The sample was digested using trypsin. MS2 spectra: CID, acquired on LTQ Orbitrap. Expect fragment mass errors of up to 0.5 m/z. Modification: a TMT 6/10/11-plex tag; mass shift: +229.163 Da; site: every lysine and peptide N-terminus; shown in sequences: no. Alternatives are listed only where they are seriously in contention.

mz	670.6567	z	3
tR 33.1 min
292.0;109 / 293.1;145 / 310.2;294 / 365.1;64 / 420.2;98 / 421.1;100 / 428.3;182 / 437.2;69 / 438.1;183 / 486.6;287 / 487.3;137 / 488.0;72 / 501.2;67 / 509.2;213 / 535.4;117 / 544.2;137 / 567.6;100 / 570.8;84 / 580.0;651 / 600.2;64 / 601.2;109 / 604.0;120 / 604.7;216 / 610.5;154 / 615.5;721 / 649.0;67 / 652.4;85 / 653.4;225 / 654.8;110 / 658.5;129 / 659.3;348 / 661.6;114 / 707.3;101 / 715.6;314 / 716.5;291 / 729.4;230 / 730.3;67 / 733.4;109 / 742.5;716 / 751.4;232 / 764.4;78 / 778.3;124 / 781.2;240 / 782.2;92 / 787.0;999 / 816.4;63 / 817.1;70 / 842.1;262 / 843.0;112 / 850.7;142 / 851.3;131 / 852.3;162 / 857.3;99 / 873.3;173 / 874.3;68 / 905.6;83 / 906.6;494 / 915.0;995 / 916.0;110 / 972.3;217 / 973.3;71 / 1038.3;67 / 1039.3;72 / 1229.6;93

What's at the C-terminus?
Residue: tyrosine (Y).

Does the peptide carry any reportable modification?
No.

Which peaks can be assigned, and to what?
y_2+ +QY 310.2
y_3+ +Q 438.1
y_4+ +A 509.2
y_7+ +NSA 781.2
y_8+ +A 852.3
y_10+ +DA 1038.3
b_2+ +EE 488.0
b_3+ +L 601.2
b_4+ +Q 729.4
b_4++ 365.1
b_5+ +S 816.4
b_6+ +G 873.3
b_6++ 437.2
b_7+ +V 972.3
b_8++ +D 544.2
b_10+ +AA 1229.6
b_10++ 615.5
b_12++ +NS 715.6
b_13++ +A 751.4
b_14++ +A 787.0
b_15++ +Q 850.7
b_16++ +Q 915.0
y_2-H2O+ 292.0
y_2-NH3+ 293.1
y_3-NH3+ 421.1
b_9-H2O++ 570.8
b_13-H2O++ 742.5
b_9++ or y_5+ 580.0
b_4+ M+1 730.3
y_7+ M+1 782.2
b_6+ M+1 874.3
b_7+ M+1 973.3

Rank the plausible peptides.
EELQSGVDAANSAAQQY
Reliability: 0.99

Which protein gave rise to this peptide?
Ras GTPase-activating-like protein IQGAP1 (IQGAP1, P46940), residues 369 to 385.

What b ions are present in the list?
b2, b3, b4, b5, b6, b7, b8, b10, b12, b13, b14, b15 and b16.

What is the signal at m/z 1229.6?
The signal at m/z 1229.6 corresponds to b_10+, namely the first 10 residues (EELQSGVDAA), charge 1+.

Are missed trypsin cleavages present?
There are none.